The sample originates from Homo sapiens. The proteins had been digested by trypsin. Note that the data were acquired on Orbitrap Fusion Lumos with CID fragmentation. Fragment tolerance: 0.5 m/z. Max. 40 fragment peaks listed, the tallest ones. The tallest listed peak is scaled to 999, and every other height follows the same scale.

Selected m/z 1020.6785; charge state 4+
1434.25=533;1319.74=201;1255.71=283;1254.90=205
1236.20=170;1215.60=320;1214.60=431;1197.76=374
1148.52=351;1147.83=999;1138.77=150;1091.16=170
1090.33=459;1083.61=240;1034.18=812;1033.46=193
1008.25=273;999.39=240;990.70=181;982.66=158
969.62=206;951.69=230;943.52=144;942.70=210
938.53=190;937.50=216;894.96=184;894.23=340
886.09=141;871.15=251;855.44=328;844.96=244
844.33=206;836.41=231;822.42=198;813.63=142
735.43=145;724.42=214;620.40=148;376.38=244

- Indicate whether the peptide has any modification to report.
  Yes, record a TMT 6/10/11-plex tag on the N-terminus and a TMT 6/10/11-plex tag on K33.

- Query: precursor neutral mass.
  4078.685 Da, calculated as (m/z − 1.00728) × 4.

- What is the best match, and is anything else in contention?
  [+229.1629]-FSEMMNNMGGDEDVDLPEVDGADDDSQDSDDEK[+229.1629]
Match confidence: very high

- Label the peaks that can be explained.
  376.38 y1, 620.40 y3, 724.42 b4, 735.43 y4, 813.63 y13 2+, 822.42 y5, 855.44 b5, 871.15 y14 2+, 894.23 b14 2+, 937.50 y6, 969.62 b6, 1008.25 b16 2+, 1033.46 y17 2+, 1083.61 b7, 1090.33 y18 2+, 1138.77 y19-H2O 2+, 1147.83 y19 2+, 1214.60 b8, 1215.60 b8 13C, 1254.90 y21 2+

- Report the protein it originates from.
  Prostaglandin E synthase 3 (PTGES3, Q15185), residues 123 to 155.